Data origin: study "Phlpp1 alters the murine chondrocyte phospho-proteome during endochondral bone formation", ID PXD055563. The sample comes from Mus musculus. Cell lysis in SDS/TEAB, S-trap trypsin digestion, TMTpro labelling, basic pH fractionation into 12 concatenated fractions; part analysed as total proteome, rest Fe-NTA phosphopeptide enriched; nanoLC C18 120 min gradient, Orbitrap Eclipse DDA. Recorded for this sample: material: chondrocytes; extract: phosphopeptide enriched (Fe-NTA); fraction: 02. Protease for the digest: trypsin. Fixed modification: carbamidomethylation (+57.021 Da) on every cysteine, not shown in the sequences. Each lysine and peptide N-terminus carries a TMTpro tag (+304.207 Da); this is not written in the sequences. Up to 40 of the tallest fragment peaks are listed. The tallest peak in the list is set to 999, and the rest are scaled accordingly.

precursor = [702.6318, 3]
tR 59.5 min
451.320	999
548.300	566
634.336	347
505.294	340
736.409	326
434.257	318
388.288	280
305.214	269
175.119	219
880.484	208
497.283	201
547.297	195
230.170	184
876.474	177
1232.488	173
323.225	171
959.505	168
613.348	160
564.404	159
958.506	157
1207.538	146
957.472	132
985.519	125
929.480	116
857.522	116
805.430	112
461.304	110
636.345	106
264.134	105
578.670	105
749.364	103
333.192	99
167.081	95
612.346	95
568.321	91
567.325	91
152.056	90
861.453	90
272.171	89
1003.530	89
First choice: EAEDS[Phospho]DS[Phospho]DDNIK
P(correct): 99%
Modifications: phosphorylation on S5 and phosphorylation on S7
Calculated monoisotopic mass: 2104.8736 Da
Error: -0.0 ppm
Intensity explained: 33%
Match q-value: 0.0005
From protein: Protein IWS1 homolog (Iws1, Q8C1D8)
Location: 454-465
Protein's organism: Mus musculus
Peaks accounted for: 305.214 is whole tag, 434.257 is b1, 451.320 is y1, 505.294 is b2, 564.404 is y2, 634.336 is b3, 749.364 is b4